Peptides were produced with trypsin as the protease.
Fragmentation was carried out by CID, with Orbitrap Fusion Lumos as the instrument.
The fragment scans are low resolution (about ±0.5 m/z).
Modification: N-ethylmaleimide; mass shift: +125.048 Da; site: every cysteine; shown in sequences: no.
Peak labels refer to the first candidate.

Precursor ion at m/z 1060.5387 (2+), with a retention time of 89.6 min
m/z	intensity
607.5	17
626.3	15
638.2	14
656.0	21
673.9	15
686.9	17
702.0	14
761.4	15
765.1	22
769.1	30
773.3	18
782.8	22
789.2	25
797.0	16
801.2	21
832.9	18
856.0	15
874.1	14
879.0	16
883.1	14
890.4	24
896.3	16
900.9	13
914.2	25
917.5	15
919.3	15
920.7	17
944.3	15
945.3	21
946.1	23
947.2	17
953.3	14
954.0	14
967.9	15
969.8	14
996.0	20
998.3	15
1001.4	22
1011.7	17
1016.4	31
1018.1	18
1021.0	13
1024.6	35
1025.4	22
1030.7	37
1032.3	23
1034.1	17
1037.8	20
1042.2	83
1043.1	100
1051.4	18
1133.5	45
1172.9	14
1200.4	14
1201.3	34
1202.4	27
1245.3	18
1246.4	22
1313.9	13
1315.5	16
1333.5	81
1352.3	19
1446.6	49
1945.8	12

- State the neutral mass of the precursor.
  Take the m/z, subtract 1.00728, multiply what remains by 2, and you get 2119.063 Da.

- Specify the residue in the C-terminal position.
  Residue: arginine (R).

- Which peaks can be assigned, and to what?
  - y7, 789.2
- y8, 890.4
- y10, 1133.5
- y11, 1246.4
- y12, 1333.5
- y13, 1446.6
- y14 2+, 773.3
- y18 2+, 953.3
- b9, 874.1
- b19, 1945.8
- y12-H2O, 1315.5
- b8-H2O, 769.1
- prec-H2O 2+, 1051.4

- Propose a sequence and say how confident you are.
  {"TLSDGTVISLDQTTGEVIDR": 0.99}

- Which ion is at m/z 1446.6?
  m/z 1446.6 is assigned as y13, that is, the last 13 residues (ISLDQTTGEVIDR), charge 1+.

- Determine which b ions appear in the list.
  b9 and b19.

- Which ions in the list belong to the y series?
  y7, y8, y10, y11, y12, y13, y14 and y18.

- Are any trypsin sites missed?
  There are none.